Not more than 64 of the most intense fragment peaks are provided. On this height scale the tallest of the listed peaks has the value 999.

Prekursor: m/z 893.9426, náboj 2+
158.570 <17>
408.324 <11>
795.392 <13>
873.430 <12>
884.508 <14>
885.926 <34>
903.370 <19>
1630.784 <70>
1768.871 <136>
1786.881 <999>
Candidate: NSEEARTDRPSQQLR
Probability correct: 60%
Lower-ranked matches: anything else (prob. 40%)
Observed mass: 1785.871 Da
Interpreted peaks:
- y7, 884.508
- b8, 903.370
- prec, 1786.881

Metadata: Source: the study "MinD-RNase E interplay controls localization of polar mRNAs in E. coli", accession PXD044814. Origin (species): Escherichia coli. Experimental condition: strain: chi1488 (minicell-producing); material: minicells (cell poles); extract: anti-GFP pull-down of MS2-GFP-bound RNA, on-bead tryptic digest. Digested with trypsin. Data were collected on Q Exactive Plus. Note that fragments of known charge are reported as if singly charged.